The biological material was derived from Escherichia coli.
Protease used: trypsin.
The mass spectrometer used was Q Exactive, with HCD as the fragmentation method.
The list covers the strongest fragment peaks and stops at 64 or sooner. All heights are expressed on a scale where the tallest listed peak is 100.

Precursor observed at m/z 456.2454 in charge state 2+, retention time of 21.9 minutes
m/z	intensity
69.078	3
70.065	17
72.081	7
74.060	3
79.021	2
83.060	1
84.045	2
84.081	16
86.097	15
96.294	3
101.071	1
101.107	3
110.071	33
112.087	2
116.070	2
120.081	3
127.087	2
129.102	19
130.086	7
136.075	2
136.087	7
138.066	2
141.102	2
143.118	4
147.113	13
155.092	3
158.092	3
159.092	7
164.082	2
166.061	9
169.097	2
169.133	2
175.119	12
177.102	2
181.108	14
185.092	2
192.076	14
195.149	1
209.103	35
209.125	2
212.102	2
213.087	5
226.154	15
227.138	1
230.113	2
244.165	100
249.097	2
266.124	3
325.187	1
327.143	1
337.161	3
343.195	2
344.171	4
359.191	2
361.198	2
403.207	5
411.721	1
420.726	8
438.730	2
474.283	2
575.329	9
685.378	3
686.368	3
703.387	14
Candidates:
1. AHQTLWR [confident]
Theoretical neutral mass: 910.4773 Da; Matched intensity: 37%; Bonds covered: 6 of 6; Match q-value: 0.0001; Measured neutral mass: 910.476 Da; Order taken from the database: none
Interpreted peaks:
ion	m/z
y1 +R	175.119
y2 +W	361.198
y3 +L	474.283
y4 +T	575.329
y5 +Q	703.387
y6(2+) +H	420.726
b2 +AH	209.103
b3 +Q	337.161
y1-NH3	158.092
y2-NH3	344.171
y5-H2O	685.378
y5-H2O(2+)	343.195
y6-H2O(2+)	411.721
a2	181.108
imm(T)	74.060
imm(Q-NH3)	84.045
imm(L/I)	86.097
imm(Q)	101.071
imm(H)	110.071
imm(R-NH3)	112.087
imm(W)	159.092